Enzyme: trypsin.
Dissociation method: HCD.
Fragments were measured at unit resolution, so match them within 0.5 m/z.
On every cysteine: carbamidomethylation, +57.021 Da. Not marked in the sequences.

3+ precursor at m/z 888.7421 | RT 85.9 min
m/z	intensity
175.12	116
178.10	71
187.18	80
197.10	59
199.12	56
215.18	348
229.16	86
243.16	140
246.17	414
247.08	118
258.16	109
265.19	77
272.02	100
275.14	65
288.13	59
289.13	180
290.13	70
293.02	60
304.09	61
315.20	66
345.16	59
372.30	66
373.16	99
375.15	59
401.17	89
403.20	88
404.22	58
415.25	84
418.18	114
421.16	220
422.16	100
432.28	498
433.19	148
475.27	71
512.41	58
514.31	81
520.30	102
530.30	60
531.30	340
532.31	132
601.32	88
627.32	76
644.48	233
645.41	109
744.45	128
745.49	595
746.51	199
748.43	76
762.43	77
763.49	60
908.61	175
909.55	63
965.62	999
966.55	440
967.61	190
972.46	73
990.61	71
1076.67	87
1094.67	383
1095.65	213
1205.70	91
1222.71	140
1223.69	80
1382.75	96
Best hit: EIFGTDVVEYECQEGYTLVGEAR
Estimated confidence: secure, 99%
Modifications: only the fixed ones
Chemical formula: C116H174N28O42S
Mass error: -0.6 ppm
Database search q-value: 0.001
Order taken from the database: E1-I2, F3-V7, V8-E9, Y10-E11
Peak identities:
y1 175.12
a2 215.18
y2-NH3 229.16
b2 243.16
y2 246.17
b3-H2O 372.30
y3 375.15
y4-NH3 415.25
y4 432.28
y4 isotope 433.19
y5-NH3 514.31
a5 520.30
b5-H2O 530.30
y5 531.30
y5 isotope 532.31
y6-NH3 627.32
y6 644.48
y6 isotope 645.41
b7-H2O 744.45
y7 745.49
y7 isotope 746.51
b7 762.43
y8 908.61
y8 isotope 909.55
y9 965.62
y9 isotope 966.55
b9-H2O 972.46
b9 990.61
y10-H2O 1076.67
y10 1094.67
y10 isotope 1095.65
y11-NH3 1205.70
y11 1222.71
y11 isotope 1223.69
y12 1382.75